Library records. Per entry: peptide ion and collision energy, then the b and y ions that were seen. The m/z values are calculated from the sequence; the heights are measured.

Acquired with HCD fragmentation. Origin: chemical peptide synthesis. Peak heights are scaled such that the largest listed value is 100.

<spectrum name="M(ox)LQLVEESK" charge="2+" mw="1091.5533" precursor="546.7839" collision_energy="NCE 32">
<peaks>
<peak mz="147.113" I="17" ion="y1"/>
<peak mz="234.145" I="60" ion="y2"/>
<peak mz="261.127" I="45" ion="b2"/>
<peak mz="363.187" I="23" ion="y3"/>
<peak mz="389.185" I="54" ion="b3"/>
<peak mz="416.724" I="2" ion="y7²⁺"/>
<peak mz="492.230" I="61" ion="y4"/>
<peak mz="502.269" I="14" ion="b4"/>
<peak mz="591.298" I="68" ion="y5"/>
<peak mz="601.338" I="4" ion="b5"/>
<peak mz="704.383" I="100" ion="y6"/>
<peak mz="730.380" I="2" ion="b6"/>
<peak mz="832.441" I="96" ion="y7"/>
<peak mz="945.525" I="25" ion="y8"/>
</peaks>
</spectrum>

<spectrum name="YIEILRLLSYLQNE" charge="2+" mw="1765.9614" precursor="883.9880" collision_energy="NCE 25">
<peaks>
<peak mz="148.060" I="11" ion="y1"/>
<peak mz="262.103" I="67" ion="y2"/>
<peak mz="277.155" I="25" ion="b2"/>
<peak mz="390.162" I="43" ion="y3"/>
<peak mz="406.197" I="20" ion="b3"/>
<peak mz="503.246" I="34" ion="y4"/>
<peak mz="507.821" I="2" ion="b8²⁺"/>
<peak mz="519.281" I="11" ion="b4"/>
<peak mz="551.337" I="5" ion="b9²⁺"/>
<peak mz="666.309" I="10" ion="y5"/>
<peak mz="689.411" I="6" ion="b11²⁺"/>
<peak mz="753.341" I="17" ion="y6"/>
<peak mz="788.466" I="14" ion="b6"/>
<peak mz="802.456" I="2" ion="y13²⁺"/>
<peak mz="810.461" I="7" ion="b13²⁺"/>
<peak mz="901.551" I="14" ion="b7"/>
<peak mz="979.509" I="2" ion="y8"/>
<peak mz="1014.635" I="100" ion="b8"/>
<peak mz="1101.667" I="37" ion="b9"/>
<peak mz="1135.611" I="8" ion="y9"/>
<peak mz="1248.695" I="8" ion="y10"/>
<peak mz="1264.730" I="57" ion="b10"/>
<peak mz="1361.779" I="3" ion="y11"/>
<peak mz="1377.814" I="52" ion="b11"/>
<peak mz="1490.821" I="10" ion="y12"/>
<peak mz="1505.873" I="36" ion="b12"/>
</peaks>
</spectrum>

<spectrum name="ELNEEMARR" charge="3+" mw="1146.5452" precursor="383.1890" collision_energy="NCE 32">
<peaks>
<peak mz="175.119" I="65" ion="y1"/>
<peak mz="201.632" I="7" ion="y3²⁺"/>
<peak mz="267.152" I="33" ion="y4²⁺"/>
<peak mz="331.674" I="34" ion="y5²⁺"/>
<peak mz="396.195" I="54" ion="y6²⁺"/>
<peak mz="402.257" I="3" ion="y3"/>
<peak mz="453.217" I="100" ion="y7²⁺"/>
<peak mz="509.759" I="14" ion="y8²⁺"/>
<peak mz="533.298" I="4" ion="y4"/>
<peak mz="662.340" I="4" ion="y5"/>
</peaks>
</spectrum>

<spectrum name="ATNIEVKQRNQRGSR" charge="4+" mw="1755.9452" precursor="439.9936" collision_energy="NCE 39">
<peaks>
<peak mz="173.092" I="38" ion="b2"/>
<peak mz="175.119" I="56" ion="y1"/>
<peak mz="238.140" I="6" ion="y4²⁺"/>
<peak mz="287.135" I="3" ion="b3"/>
<peak mz="302.170" I="7" ion="y5²⁺"/>
<peak mz="319.172" I="20" ion="y3"/>
<peak mz="334.516" I="4" ion="y8³⁺"/>
<peak mz="359.191" I="11" ion="y6²⁺"/>
<peak mz="377.215" I="7" ion="y9³⁺"/>
<peak mz="410.238" I="56" ion="y10³⁺"/>
<peak mz="437.242" I="4" ion="y7²⁺"/>
<peak mz="453.252" I="76" ion="y11³⁺"/>
<peak mz="480.267" I="8" ion="b12³⁺"/>
<peak mz="490.946" I="79" ion="y12³⁺"/>
<peak mz="499.274" I="3" ion="b13³⁺"/>
<peak mz="501.271" I="7" ion="y8²⁺"/>
<peak mz="528.285" I="6" ion="b14³⁺"/>
<peak mz="528.961" I="100" ion="y13³⁺"/>
<peak mz="562.643" I="34" ion="y14³⁺"/>
<peak mz="565.318" I="13" ion="y9²⁺"/>
<peak mz="614.853" I="18" ion="y10²⁺"/>
<peak mz="679.374" I="38" ion="y11²⁺"/>
<peak mz="735.916" I="7" ion="y12²⁺"/>
</peaks>
</spectrum>

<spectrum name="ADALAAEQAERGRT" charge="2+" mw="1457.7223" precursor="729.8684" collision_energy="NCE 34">
<peaks>
<peak mz="187.071" I="15" ion="b2"/>
<peak mz="258.108" I="69" ion="b3"/>
<peak mz="371.193" I="23" ion="b4"/>
<peak mz="409.217" I="15" ion="y7²⁺"/>
<peak mz="442.230" I="15" ion="b5"/>
<peak mz="601.318" I="8" ion="y11²⁺"/>
<peak mz="636.836" I="100" ion="y12²⁺"/>
<peak mz="670.339" I="15" ion="b13²⁺"/>
</peaks>
</spectrum>

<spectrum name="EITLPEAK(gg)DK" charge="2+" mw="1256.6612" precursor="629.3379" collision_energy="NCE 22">
<peaks>
<peak mz="243.134" I="8" ion="b2"/>
<peak mz="262.140" I="1" ion="y2"/>
<peak mz="344.182" I="14" ion="b3"/>
<peak mz="401.209" I="13" ion="y6²⁺"/>
<peak mz="457.266" I="8" ion="b4"/>
<peak mz="457.751" I="3" ion="y7²⁺"/>
<peak mz="504.278" I="1" ion="y3"/>
<peak mz="508.275" I="6" ion="y8²⁺"/>
<peak mz="575.315" I="2" ion="y4"/>
<peak mz="704.357" I="2" ion="y5"/>
<peak mz="801.410" I="100" ion="y6"/>
<peak mz="914.494" I="10" ion="y7"/>
<peak mz="1015.542" I="22" ion="y8"/>
</peaks>
</spectrum>